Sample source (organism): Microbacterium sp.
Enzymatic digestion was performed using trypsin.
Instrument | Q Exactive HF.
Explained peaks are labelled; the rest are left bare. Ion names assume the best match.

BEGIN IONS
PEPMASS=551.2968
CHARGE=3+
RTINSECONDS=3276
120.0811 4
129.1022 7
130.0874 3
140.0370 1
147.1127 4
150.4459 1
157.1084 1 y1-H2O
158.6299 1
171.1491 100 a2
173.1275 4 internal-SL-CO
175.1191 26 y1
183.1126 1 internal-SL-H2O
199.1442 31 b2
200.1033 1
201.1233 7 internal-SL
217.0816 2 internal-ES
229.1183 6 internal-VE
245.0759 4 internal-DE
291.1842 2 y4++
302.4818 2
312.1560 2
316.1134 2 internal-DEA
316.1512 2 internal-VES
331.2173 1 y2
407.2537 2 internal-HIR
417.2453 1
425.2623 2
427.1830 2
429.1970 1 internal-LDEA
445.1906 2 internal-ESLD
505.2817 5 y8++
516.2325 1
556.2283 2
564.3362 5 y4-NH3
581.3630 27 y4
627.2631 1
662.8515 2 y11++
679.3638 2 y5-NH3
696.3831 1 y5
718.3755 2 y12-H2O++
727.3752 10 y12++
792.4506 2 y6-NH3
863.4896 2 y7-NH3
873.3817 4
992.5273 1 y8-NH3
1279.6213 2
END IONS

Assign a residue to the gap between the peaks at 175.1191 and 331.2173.
It works out to 156.0982, which fits arginine (R) (residue mass 156.1011).

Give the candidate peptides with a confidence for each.
VVESLDEALDHIRR
Chance of being right: 99%

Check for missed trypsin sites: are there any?
Number missed: 1, directly after R13.